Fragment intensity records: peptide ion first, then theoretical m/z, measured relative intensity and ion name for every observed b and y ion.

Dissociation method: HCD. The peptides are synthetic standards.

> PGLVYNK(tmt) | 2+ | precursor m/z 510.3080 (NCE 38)
155.0815,98 <b2>
268.1656,100 <b3>
367.2340,11 <b4>
376.2757,31 <y1>
490.3187,54 <y2>
530.2973,1 <b5>
653.3820,92 <y3>
752.4504,26 <y4>
865.5345,3 <y5>
922.5559,9 <y6>

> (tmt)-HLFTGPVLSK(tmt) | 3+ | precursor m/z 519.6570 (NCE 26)
288.6996,3 <y3^2>
314.1944,4 <b3^2>
364.7183,3 <b4^2>
367.2291,8 <b1>
376.2757,23 <y1>
386.7601,22 <y5^2>
393.2290,18 <b5^2>
415.2709,3 <y6^2>
441.7554,25 <b6^2>
463.3078,100 <y2>
465.7947,2 <y7^2>
480.3132,13 <b2>
491.2896,38 <b7^2>
547.8316,7 <b8^2>
576.3918,77 <y3>
591.3477,2 <b9^2>
627.3816,15 <b3>
675.4603,14 <y4>
728.4293,14 <b4>
772.5130,9 <y5>
785.4507,36 <b5>
829.5345,4 <y6>
930.5822,2 <y7>
981.5719,9 <b7>

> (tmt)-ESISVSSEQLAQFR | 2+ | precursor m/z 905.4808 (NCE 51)
175.1190,56 <y1>
322.1874,12 <y2>
359.2128,100 <b1>
446.2448,97 <b2>
450.2459,3 <y3>
521.2831,6 <y4>
559.3289,46 <b3>
634.3671,3 <y5>
646.3609,67 <b4>
745.4293,15 <b5>
762.4257,3 <y6>
832.4614,10 <b6>
919.4934,4 <b7>
1048.5360,3 <b8>

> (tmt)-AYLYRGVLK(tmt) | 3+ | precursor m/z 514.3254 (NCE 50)
301.2073,78 <b1>
376.2757,42 <y1>
448.7632,3 <b5^2>
464.2707,100 <b2>
477.2740,2 <b6^2>
489.3598,29 <y2>
539.3527,1 <y7^2>
577.3547,52 <b3>
588.4282,5 <y3>
645.4497,15 <y4>
740.4180,12 <b4>

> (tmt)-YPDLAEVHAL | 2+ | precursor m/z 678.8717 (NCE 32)
132.1019,2 <y1>
203.1390,3 <y2>
340.1979,52 <y3>
393.2336,25 <b1>
439.2664,10 <y4>
568.3090,2 <y5>
577.8058,89 <b8^2>
605.3132,25 <b3>
613.3243,48 <b9^2>
639.3461,2 <y6>
718.3973,19 <b4>
752.4301,4 <y7>
789.4344,20 <b5>
918.4770,93 <b6>
964.5098,6 <y9>
1017.5454,100 <b7>